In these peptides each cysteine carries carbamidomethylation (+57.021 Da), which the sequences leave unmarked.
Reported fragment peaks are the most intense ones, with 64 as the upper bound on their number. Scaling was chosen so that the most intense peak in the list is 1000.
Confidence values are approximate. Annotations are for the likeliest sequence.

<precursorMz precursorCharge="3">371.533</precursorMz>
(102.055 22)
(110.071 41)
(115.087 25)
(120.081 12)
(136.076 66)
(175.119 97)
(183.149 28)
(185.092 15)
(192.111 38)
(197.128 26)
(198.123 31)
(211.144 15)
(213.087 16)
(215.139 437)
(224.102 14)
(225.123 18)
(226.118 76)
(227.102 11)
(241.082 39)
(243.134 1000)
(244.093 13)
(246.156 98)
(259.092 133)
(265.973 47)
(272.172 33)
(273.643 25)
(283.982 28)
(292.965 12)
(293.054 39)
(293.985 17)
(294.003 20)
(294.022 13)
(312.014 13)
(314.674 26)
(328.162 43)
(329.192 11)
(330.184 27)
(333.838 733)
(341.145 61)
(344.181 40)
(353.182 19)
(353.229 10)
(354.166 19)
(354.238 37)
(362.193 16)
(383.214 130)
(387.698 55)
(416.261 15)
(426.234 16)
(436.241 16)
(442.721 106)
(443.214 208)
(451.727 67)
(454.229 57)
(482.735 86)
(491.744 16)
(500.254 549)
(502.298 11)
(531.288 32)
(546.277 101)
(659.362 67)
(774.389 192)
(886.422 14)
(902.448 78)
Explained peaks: 175.119 [y1], 246.156 [y2], 383.214 [y3], 192.111 [y3²⁺], 546.277 [y4], 273.643 [y4²⁺], 659.362 [y5], 330.184 [y5²⁺], 774.389 [y6], 387.698 [y6²⁺], 902.448 [y7], 451.727 [y7²⁺], 500.254 [y8²⁺], 333.838 [y8³⁺], 211.144 [b2], 454.229 [b4], 442.721 [y7-H2O²⁺], 443.214 [y7-NH3²⁺], 491.744 [y8-NH3²⁺], 183.149 [a2], 426.234 [a4], 341.145 [internal-PQD], 110.071 [H immonium], 136.076 [Y immonium]
Best candidate: LPQDLYHAR
Match confidence: 99%
PTMs: none | Theoretical neutral mass: 1111.5774 Da | Share of listed intensity explained: 53% | Residues whose order the peaks leave open: none

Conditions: Recorded for this sample: run type: standard. For these spectra the fragmentation method was HCD. Sample: chemically synthesised peptides.